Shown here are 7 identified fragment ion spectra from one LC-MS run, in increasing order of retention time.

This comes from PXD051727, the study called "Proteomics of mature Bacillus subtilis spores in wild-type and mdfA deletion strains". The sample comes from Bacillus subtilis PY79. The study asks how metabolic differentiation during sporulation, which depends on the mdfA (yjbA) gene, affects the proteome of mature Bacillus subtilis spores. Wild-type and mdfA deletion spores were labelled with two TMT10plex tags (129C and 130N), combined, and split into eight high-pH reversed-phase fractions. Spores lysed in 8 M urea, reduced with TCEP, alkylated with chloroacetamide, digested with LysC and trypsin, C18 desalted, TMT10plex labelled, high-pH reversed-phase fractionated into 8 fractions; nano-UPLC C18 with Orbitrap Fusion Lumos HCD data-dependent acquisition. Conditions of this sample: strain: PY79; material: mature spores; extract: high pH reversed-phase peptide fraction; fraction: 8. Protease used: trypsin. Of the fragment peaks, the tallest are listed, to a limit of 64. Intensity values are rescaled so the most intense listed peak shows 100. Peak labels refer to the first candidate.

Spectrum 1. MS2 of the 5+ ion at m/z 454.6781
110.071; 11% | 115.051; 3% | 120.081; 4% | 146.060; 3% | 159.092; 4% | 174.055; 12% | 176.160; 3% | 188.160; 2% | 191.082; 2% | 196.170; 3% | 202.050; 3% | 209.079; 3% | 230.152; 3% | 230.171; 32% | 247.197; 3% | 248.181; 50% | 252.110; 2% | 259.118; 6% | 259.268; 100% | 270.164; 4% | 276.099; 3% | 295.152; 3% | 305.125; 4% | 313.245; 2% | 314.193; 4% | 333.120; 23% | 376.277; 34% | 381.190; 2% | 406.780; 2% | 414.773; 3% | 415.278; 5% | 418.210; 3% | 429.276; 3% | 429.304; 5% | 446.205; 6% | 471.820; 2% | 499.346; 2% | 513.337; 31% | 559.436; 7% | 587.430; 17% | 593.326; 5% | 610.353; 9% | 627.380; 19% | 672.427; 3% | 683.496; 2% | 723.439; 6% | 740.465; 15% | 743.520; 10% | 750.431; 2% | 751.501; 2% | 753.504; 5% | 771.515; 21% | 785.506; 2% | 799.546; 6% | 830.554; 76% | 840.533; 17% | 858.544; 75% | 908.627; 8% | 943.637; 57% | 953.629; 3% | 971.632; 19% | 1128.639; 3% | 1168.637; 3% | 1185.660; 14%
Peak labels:
y1	376.277
y2	513.337
y3	627.380
y3++	314.193
y4	740.465
y7	1128.639
y8	1185.660
b1	587.430
b3	771.515
b4	858.544
b5	971.632
y3-NH3	610.353
y4-NH3	723.439
y8-NH3	1168.637
b3-H2O	753.504
b4-H2O	840.533
b5-H2O	953.629
a1	559.436
a3	743.520
a4	830.554
a5	943.637
internal GG	115.051
internal NH	252.110
internal GW(diox)	276.099
internal GGW(diox)	333.120
internal LGGW(diox)	446.205
Imm-H	110.071
Imm-W	159.092
intact tag	230.171
Possible identities:
* (tmt)-K(tmt)PSSILGGW(diox)IINHK(tmt)	fairly high, 85%
Formula: C96[13C]12H176N23[15N]3O26

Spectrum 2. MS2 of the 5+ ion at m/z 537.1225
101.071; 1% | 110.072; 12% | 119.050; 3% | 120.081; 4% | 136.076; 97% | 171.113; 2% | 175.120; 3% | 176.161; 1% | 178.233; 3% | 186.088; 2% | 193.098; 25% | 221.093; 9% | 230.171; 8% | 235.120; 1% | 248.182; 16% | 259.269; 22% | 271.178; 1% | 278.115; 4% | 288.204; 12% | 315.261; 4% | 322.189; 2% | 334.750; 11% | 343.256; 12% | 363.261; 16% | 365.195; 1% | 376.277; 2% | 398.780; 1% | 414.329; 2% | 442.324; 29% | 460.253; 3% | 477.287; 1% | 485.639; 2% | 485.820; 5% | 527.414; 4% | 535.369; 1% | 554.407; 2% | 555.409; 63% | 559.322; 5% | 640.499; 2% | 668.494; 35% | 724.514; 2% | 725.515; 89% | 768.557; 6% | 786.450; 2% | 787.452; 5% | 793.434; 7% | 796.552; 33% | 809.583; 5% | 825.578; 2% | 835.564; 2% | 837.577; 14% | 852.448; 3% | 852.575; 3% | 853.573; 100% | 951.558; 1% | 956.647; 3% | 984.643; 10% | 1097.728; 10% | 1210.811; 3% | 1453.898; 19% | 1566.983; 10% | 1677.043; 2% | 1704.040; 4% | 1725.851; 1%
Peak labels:
y1	175.120
y2	288.204
y4	460.253
y5	559.322
y7	793.434
b3	837.577
b4	984.643
b5	1097.728
b6	1210.811
b8	1453.898
b9	1566.983
b10	1704.040
y2-NH3	271.178
a3	809.583
a4	956.647
Imm-Q	101.071
Imm-H	110.072
Imm-F	120.081
intact tag	230.171
Possible identities:
* (tmt)-K(tmt)LHFLLQDLHALPHVGDIR with an M+1 precursor	high, 98%
Formula: C119[13C]8H204N32[15N]2O29

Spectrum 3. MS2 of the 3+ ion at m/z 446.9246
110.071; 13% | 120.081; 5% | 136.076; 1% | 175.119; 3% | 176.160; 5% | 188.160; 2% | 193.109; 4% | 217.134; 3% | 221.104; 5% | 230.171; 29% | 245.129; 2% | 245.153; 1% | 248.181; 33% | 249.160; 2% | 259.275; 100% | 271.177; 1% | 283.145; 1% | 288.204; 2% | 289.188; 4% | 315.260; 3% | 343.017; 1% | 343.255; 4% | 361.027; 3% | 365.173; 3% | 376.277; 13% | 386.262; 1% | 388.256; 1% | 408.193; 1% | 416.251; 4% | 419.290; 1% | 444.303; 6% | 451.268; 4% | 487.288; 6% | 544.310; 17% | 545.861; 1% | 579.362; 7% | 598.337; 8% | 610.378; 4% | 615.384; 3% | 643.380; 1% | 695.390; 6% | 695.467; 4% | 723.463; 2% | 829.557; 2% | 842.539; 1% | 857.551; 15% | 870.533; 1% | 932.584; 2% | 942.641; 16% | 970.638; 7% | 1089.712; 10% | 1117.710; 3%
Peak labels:
y1	175.119
y2	288.204
y3	451.268
y4	598.337
y5	695.390
b1	416.251
b2	487.288
b3	544.310
b4	643.380
y2-NH3	271.177
a1	388.256
a4	615.384
Imm-F	120.081
Imm-Y	136.076
intact tag	230.171
Possible identities:
* (tmt)-WAGVPFYIR with an M+1 precursor	high, 99%
Formula: C64[13C]4H97N14[15N]O13

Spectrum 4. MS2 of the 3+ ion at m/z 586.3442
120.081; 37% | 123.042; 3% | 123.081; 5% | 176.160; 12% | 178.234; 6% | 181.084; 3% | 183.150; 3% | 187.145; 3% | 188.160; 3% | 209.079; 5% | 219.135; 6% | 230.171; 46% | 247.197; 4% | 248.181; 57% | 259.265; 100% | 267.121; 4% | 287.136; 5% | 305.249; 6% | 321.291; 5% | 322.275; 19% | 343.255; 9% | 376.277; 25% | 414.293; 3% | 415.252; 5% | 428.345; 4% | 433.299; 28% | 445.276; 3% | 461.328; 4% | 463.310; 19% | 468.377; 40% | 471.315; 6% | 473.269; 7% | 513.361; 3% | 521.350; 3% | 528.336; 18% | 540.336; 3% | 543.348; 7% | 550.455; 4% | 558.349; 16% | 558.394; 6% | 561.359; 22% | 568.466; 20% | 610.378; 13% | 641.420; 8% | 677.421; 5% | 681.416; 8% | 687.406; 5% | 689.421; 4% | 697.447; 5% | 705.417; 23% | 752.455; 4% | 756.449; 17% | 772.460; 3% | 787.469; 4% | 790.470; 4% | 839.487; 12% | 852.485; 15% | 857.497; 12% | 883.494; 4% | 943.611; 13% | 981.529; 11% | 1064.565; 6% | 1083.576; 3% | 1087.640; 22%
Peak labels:
y1	376.277
y2	433.299
y3	561.359
b1	343.255
b2	471.315
b3	558.349
b4	705.417
b5	852.485
b6	981.529
y3-H2O	543.348
b3-H2O	540.336
b4-H2O	687.406
b7-H2O	1064.565
a4	677.421
Imm-F	120.081
intact tag	230.171
Possible identities:
* (tmt)-IQSFFETLQGK(tmt) with an M+1 precursor	high, 99%
Formula: C76[13C]8H132N16[15N]2O22

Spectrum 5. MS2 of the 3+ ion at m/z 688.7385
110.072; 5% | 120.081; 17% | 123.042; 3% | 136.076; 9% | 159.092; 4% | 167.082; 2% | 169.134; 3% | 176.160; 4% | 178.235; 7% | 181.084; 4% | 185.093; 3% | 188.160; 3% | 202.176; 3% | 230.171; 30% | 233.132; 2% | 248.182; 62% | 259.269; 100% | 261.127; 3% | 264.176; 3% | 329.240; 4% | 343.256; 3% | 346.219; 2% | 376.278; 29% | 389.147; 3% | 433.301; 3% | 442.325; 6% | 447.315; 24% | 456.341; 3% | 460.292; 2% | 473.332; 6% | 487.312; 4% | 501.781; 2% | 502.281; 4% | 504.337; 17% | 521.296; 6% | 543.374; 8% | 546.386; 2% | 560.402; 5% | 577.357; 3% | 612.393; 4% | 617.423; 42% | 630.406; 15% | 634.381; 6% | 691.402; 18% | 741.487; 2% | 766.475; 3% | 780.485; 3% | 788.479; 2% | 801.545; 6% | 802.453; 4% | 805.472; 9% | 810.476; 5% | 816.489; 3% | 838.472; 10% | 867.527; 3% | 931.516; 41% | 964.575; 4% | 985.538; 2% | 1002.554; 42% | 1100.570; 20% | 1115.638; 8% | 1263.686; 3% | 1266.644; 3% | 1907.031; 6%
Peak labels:
y1	376.278
y2	447.315
y3	560.402
y4	617.423
y6	801.545
b1	329.240
b2	442.325
b3	543.374
b4	630.406
b5	816.489
b6	931.516
b7	1002.554
b8	1115.638
b4-H2O	612.393
internal SWN(deam)	389.147
Imm-W	159.092
intact tag	230.171
Possible identities:
* (tmt)-VLTSWN(deam)ALM(ox)IAGLAK(tmt) with an M+1 precursor	fairly high, 90%
Formula: C89[13C]8H161N19[15N]2O25S

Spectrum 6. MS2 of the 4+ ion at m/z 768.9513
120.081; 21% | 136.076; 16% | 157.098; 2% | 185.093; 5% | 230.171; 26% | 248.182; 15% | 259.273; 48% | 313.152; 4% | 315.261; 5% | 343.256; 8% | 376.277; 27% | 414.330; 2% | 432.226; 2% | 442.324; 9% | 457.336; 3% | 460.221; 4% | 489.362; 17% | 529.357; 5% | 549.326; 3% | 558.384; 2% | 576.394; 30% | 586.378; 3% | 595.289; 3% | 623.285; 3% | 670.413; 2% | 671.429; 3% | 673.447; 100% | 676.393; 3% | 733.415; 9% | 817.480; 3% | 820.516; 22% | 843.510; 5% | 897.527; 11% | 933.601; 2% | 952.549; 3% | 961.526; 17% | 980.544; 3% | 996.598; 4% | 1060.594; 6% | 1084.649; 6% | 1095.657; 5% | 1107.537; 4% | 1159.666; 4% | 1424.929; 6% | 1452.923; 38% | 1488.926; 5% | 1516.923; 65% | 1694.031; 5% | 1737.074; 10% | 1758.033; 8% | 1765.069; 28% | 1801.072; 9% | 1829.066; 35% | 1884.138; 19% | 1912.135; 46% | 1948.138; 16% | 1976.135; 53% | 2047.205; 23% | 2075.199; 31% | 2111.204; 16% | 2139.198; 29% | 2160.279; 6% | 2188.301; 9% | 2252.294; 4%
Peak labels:
y1	376.277
y2	489.362
y3	576.394
y4	673.447
y5	820.516
y6	933.601
b1	343.256
b2	442.324
b3	529.357
b4	676.393
b5	733.415
b7	961.526
b8	1060.594
b9	1159.666
b10	1516.923
b13	1758.033
b14	1829.066
b15	1976.135
b16	2139.198
b17	2252.294
y3-H2O	558.384
b7-CH4SO	897.527
b8-CH4SO	996.598
b10-CH4SO	1452.923
b13-CH4SO	1694.031
b14-CH4SO	1765.069
b15-CH4SO	1912.135
b16-CH4SO	2075.199
b17-CH4SO	2188.301
a1	315.261
a2	414.330
a10	1488.926
a14	1801.072
a15	1948.138
a16	2111.204
internal PS-CO	157.098
internal PS	185.093
internal PSGA	313.152
internal VK(tmt)	457.336
internal PSGAF	460.221
internal PSGAFY	623.285
internal DVVK(tmt)	671.429
Imm-F	120.081
Imm-Y	136.076
intact tag	230.171
Possible identities:
* (tmt)-LVSM(ox)GLDVVK(tmt)PSGAFYIFPSIK(tmt) with an M+1 precursor	high, 99%
Formula: C137[13C]12H238N27[15N]3O36S

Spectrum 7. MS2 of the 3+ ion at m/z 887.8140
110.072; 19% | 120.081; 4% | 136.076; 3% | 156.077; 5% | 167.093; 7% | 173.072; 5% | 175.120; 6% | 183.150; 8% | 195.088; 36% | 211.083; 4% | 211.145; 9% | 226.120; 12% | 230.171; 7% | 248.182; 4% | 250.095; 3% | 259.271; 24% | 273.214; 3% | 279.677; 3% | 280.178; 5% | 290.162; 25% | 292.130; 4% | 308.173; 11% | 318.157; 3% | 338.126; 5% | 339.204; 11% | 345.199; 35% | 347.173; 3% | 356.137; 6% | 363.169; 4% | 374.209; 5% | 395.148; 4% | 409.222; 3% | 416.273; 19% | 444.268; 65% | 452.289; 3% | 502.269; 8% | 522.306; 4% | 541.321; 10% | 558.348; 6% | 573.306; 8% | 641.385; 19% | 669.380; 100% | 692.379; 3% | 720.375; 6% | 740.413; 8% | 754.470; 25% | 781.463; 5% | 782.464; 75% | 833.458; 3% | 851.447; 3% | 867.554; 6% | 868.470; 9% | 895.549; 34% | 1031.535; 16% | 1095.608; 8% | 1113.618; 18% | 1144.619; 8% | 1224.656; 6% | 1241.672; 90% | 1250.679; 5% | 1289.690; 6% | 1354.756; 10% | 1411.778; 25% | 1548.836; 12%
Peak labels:
y1	175.120
y3	409.222
y4	522.306
y6	740.413
y7	868.470
y8	1031.535
y9	1144.619
y10	1241.672
y11	1354.756
y12	1411.778
y13	1548.836
b1	345.199
b2	444.268
b3	541.321
b4	669.380
b5	782.464
b6	895.549
b7	1113.618
b8	1250.679
y7-NH3	851.447
y10-NH3	1224.656
b7-H2O	1095.608
b9-H2O	1289.690
a2	416.273
a4	641.385
a5	754.470
a6	867.554
internal HG-CO	167.093
internal LP-CO	183.150
internal HG	195.088
internal LP	211.145
internal PQ	226.120
internal YQ	292.130
internal HGL	308.173
internal PQL	339.204
internal QAF	347.173
internal W(diox)H	356.137
internal YQA	363.169
internal PLY	374.209
internal PQLI	452.289
internal PLYQ	502.269
internal QLIW(diox)	573.306
internal PLYQAF	720.375
Imm-H	110.072
Imm-F	120.081
Imm-Y	136.076
intact tag	230.171
Possible identities:
* (tmt)-DVPQLIW(diox)HGLPLYQAFLFSR	fairly high, 90%
Formula: C125[13C]4H190N29[15N]O31